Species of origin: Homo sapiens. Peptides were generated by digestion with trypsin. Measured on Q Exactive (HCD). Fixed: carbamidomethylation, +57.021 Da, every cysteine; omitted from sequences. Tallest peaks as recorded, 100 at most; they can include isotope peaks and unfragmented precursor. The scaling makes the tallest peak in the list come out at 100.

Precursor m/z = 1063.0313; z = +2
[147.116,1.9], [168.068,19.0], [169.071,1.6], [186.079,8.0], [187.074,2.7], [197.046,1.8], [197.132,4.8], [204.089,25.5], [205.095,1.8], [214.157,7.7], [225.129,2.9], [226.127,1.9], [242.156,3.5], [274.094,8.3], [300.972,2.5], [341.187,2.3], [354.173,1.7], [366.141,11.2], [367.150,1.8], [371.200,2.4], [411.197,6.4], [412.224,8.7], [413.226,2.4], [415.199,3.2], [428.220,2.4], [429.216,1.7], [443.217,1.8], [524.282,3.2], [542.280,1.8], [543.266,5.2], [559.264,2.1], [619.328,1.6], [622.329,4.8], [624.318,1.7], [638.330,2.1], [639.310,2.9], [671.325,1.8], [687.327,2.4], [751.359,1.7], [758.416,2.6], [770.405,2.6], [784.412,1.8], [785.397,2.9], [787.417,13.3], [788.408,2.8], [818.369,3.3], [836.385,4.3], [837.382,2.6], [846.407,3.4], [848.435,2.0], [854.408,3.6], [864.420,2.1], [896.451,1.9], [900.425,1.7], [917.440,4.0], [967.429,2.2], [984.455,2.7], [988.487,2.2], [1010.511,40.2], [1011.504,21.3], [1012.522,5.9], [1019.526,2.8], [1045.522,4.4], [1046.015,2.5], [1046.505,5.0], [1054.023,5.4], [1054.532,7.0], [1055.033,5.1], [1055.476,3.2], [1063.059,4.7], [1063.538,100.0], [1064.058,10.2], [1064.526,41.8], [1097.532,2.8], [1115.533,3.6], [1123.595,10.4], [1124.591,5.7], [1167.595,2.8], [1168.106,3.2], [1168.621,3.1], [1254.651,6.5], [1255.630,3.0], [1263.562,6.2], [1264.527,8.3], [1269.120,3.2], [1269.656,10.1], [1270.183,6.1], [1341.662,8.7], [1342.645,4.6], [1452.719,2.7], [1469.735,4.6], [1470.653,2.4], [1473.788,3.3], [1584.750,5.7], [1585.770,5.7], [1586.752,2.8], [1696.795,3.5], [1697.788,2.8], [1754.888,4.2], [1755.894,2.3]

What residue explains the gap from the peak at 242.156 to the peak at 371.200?
Here the gap is 129.044, a match for glutamate (E) with its residue mass of 129.043.

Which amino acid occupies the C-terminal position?
Lysine, i.e. K.

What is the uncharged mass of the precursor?
It comes to 2124.048 Da, via (m/z − 1.00728) × 2.

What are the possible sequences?
QIEGLDQSMLPQYCTTIK - near certain, 99%

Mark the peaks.
1010.511 y8, 1123.595 y9, 1341.662 y11, 214.157 a2, 1054.532 precursor-H2O++ isotope, 1254.651 y10, 411.197 b4-NH3, 1124.591 y9 isotope, 1584.750 y13, 1054.023 precursor-H2O++, 1055.033 precursor-H2O++ 2nd isotope, 622.329 y5, 1469.735 y12, 1754.888 y15, 854.408 b8-NH3, 1115.533 b10, 242.156 b2, 524.282 b5-NH3, 225.129 b2-NH3, 785.397 y6, 639.310 b6-NH3, 1097.532 b10-H2O, 984.455 b9-H2O, 1452.719 y12-NH3, 428.220 b4, 371.200 b3, 1755.894 y15 isotope, 638.330 b6-H2O, 147.116 y1, 671.325 y11++, 354.173 b3-NH3

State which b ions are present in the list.
b2, b3, b4 and b10.

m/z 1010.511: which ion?
What appears at m/z 1010.511 is y8, namely the last 8 residues (PQYCTTIK), charge 1+.

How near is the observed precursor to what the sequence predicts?
Theoretical m/z = 1063.0188, thus error = +11.7 ppm.

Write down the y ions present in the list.
y1, y5, y6, y8, y9, y10, y11, y12, y13 and y15.